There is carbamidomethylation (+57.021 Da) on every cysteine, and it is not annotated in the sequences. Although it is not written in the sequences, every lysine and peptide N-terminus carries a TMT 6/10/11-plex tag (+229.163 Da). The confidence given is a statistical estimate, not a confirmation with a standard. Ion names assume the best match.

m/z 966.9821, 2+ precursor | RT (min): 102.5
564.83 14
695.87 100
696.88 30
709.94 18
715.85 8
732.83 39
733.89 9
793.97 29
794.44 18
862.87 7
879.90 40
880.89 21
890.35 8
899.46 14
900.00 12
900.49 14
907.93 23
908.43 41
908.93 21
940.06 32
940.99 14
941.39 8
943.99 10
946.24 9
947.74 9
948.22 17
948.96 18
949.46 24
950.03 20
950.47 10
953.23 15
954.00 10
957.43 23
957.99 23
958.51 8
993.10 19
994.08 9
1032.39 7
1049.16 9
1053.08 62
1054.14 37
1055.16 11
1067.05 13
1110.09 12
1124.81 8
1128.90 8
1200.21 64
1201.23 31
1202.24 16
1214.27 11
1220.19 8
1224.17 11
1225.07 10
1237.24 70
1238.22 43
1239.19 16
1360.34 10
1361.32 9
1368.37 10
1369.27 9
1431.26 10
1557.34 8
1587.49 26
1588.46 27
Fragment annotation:
564.83	b3
695.87	b4
696.88	b4 13C
715.85	y6-17
862.87	y7-17
940.06	b6
940.99	b6 13C
993.10	y8
994.08	y8 13C
1053.08	b7
1054.14	b7 13C
1200.21	b8
1201.23	b8 13C
1220.19	y10-17
1237.24	y10
1238.22	y10 13C
1360.34	b9
1361.32	b9 13C
1368.37	y11
1369.27	y11 13C
1587.49	b11
1588.46	b11 13C
Best hit: FSTMPFLFCNINNV [confident]
Chemical formula: C86[13C]4H134N19[15N]O23S2 | Calculated mass: 1931.9477 Da | Intensity explained: 49% | Bond coverage: 7 of 13 | From protein: Collagen alpha-1(IV) chain (COL4A1, P02462) | Residues: 1497-1510 | Organism: Homo sapiens | Residues whose order the peaks leave open: F1-T3, P5-F6, N10-I11, N12-V14

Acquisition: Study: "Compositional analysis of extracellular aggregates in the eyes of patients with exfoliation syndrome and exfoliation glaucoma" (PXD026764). The sample originates from Homo sapiens. Sample details: material: lens capsule; fraction: 40% acetonitrile elution step. The protease used was trypsin. Acquired on Orbitrap Fusion with CID. Expect fragment mass errors of up to 0.5 m/z.